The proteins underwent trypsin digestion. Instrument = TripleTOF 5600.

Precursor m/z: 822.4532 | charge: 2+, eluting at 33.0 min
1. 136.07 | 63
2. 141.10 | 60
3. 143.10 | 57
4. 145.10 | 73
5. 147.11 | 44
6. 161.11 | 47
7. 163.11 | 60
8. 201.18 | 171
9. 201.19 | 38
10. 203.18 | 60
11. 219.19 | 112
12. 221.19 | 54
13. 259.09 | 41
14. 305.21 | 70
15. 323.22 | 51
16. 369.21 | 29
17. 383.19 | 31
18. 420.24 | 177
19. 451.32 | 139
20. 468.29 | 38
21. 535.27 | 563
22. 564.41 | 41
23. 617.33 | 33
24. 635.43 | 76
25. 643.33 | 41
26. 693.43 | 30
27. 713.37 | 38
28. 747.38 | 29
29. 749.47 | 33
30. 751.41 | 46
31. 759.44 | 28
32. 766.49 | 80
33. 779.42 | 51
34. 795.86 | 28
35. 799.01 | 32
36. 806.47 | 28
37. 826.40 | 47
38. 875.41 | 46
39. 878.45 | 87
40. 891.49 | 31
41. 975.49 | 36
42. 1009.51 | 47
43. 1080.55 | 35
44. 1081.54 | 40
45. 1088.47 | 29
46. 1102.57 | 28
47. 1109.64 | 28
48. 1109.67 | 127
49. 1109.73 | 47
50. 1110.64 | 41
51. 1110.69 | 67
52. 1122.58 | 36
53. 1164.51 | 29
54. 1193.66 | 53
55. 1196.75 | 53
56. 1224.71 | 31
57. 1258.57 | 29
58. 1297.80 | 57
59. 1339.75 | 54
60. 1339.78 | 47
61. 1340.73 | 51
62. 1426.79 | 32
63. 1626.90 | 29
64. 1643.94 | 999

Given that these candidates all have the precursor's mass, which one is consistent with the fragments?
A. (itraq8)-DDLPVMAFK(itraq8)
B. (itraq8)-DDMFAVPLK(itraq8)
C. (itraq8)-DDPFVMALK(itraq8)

(itraq8)-DDPFVMALK(itraq8), option C. The number of matched b and y ions is 5 for A, 7 for B and 11 for C.

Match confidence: 99%
Peak labels:
precursor+: 1643.94
b2+: 535.27
b1+: 420.24
y1+: 451.32
y7+: 1109.67
b5+: 878.45
y4+: 766.49
y3+: 635.43
b6+: 1009.51
y2+: 564.41
b7+: 1080.55
y4-NH3+: 749.47
y8+: 1224.71